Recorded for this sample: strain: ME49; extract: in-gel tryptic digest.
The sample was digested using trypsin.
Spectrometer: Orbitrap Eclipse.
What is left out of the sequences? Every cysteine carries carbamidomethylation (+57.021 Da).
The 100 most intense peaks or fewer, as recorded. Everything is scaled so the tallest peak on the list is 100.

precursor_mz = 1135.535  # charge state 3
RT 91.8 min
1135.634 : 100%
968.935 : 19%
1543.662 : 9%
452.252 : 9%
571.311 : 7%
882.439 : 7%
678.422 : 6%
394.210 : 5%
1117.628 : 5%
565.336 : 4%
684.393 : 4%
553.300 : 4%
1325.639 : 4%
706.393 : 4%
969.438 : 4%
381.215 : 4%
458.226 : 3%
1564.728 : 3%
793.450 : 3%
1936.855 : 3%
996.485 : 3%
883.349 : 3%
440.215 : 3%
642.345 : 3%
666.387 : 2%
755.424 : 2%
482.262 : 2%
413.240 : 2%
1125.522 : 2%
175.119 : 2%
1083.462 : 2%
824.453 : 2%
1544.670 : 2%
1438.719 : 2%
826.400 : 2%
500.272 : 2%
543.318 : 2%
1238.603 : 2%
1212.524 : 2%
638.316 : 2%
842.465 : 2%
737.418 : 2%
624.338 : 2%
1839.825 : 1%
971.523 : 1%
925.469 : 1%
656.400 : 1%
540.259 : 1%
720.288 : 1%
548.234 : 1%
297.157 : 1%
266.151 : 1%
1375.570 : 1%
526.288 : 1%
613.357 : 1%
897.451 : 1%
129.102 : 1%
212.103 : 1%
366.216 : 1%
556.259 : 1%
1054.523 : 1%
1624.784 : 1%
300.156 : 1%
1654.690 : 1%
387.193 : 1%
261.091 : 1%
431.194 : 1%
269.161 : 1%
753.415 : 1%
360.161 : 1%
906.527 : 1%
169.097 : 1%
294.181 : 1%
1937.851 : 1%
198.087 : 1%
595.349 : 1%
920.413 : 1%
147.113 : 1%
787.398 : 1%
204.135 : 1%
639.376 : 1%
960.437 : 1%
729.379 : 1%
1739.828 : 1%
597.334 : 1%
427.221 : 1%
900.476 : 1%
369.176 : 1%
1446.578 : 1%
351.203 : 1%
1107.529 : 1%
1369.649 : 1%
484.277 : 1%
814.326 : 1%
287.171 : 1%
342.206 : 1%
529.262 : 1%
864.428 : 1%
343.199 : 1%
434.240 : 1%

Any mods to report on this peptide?
Nope.

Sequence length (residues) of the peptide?
31 amino acid residues.

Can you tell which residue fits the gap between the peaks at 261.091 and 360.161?
A difference of 99.070 is observed; it matches valine (V), residue mass 99.068.

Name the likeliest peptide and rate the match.
EMVLAPSLEEQAAVPPAQPAYETVYGDEEDR
Certainty: 0.95
Other candidates: none found

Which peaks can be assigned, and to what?
175.119 is y1; 261.091 is b2; 266.151 is internal PPA; 294.181 is internal VPP; 297.157 is internal PAQ; 360.161 is b3; 394.210 is internal PPAQ; 427.221 is internal PSLE; 548.234 is y4; 556.259 is internal PSLEE; 720.288 is y6; 883.349 is y7; 920.413 is y16^2; 960.437 is y17-NH3^2; 968.935 is y17^2; 969.438 is y17^2 M+1; 1083.462 is y9; 1212.524 is y10; 1369.649 is b13; 1375.570 is y11; 1446.578 is y12; 1543.662 is y13; 1544.670 is y13 M+1; 1654.690 is y14-NH3; 1839.825 is y16; 1936.855 is y17; 1937.851 is y17 M+1

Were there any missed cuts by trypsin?
No missed cleavages.